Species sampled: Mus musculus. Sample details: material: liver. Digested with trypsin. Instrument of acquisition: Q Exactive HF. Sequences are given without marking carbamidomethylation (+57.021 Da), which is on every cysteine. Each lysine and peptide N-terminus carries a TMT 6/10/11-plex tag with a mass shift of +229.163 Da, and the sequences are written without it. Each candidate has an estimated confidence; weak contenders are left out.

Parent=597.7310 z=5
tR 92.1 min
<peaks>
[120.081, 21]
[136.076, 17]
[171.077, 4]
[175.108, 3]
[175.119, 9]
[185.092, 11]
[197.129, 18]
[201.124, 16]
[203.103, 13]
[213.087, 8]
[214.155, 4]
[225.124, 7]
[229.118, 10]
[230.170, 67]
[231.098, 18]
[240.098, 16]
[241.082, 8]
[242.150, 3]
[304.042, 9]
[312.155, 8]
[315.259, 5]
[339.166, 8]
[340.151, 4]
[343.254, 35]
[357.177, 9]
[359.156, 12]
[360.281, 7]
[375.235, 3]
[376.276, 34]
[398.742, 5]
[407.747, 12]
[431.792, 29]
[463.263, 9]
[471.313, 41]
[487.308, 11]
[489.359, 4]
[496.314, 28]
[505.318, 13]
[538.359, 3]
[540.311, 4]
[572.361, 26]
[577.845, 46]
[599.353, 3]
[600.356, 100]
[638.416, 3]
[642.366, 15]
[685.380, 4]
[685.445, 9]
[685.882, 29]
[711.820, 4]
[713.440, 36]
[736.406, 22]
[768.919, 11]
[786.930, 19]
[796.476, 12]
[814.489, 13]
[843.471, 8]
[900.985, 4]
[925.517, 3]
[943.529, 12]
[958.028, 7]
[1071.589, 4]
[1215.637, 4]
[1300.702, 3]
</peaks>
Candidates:
  IQEITEQLDITTSEYEKEK, 99%
Elemental formula: C123[13C]12H221N26[15N]3O45 | Calculated monoisotopic mass: 2983.6210 Da | Intensity explained: 79% | Backbone bonds with an ion: 18 of 18 | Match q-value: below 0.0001 | Protein match: 60 kDa heat shock protein, mitochondrial (Hspd1, P63038) | Species: Mus musculus | Neutral mass: 2983.619 Da
Fragment assignments: 136.076 -> immonium Y | 175.108 -> TT-28 internal | 185.092 -> TT-18 internal | 201.124 -> LD-28 internal | 203.103 -> TT internal | 213.087 -> TE-18 internal | 214.155 -> QL-28 internal | 229.118 -> LD internal | 230.170 -> intact tag | 231.098 -> TE internal | 242.150 -> QL internal | 315.259 -> a1 | 343.254 -> b1 | 357.177 -> QLD internal | 359.156 -> TEQ internal | 376.276 -> y1 | 431.792 -> y3(2+) | 471.313 -> b2 | 487.308 -> y2-18 | 496.314 -> y4(2+) | 505.318 -> y2 | 572.361 -> a3 | 577.845 -> y5(2+) | 600.356 -> b3 | 642.366 -> y6(2+) | 685.445 -> a4 | 685.882 -> y7(2+) | 713.440 -> b4 | 736.406 -> y8(2+) | 786.930 -> y9(2+) | 796.476 -> b5-18 | 814.489 -> b5 | 843.471 -> y10(2+) | 900.985 -> y11(2+) | 925.517 -> b6-18 | 943.529 -> b6 | 1071.589 -> b7